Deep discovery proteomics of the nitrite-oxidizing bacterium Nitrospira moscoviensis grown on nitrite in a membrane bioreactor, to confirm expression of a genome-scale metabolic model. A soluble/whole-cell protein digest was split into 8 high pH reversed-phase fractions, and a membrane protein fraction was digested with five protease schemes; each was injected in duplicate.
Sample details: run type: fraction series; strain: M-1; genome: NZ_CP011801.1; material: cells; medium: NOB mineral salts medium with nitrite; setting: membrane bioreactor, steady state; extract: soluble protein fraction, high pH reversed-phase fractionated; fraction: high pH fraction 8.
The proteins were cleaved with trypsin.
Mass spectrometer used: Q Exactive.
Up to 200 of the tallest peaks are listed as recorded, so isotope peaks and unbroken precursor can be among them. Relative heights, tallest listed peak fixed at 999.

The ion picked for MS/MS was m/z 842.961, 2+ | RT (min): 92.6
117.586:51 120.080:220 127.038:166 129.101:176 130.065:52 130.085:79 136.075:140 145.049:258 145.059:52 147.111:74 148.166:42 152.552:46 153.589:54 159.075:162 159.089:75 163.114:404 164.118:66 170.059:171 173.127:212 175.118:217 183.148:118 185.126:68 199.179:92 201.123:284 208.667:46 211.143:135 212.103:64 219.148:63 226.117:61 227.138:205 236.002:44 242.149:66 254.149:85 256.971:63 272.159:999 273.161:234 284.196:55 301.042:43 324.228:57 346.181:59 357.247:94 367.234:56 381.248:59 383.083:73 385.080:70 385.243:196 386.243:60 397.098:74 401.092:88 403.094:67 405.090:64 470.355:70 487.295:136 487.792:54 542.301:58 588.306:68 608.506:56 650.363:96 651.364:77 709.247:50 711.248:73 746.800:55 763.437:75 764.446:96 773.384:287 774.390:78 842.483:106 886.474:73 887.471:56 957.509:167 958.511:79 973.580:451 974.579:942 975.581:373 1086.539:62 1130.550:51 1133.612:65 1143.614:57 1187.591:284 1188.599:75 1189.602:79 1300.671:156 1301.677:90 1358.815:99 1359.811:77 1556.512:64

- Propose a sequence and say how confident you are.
  TVALITEAIGQIEGNR (very high, 99%)

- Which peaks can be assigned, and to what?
  272.159  b3
773.384  y7
1187.591  y11
201.123  b2
273.161  b3 isotope
175.118  y1
173.127  a2
385.243  b4
957.509  y9
1300.671  y12
357.247  a4
1301.677  y12 isotope
254.149  b3-H2O
958.511  y9 isotope
1189.602  y11 2nd isotope
774.390  y7 isotope
1188.599  y11 isotope
886.474  y8
588.306  y5
242.149  int AIG
1086.539  y10
386.243  b4 isotope
346.181  y3
887.471  y8 isotope
367.234  b4-H2O
284.196  int VAL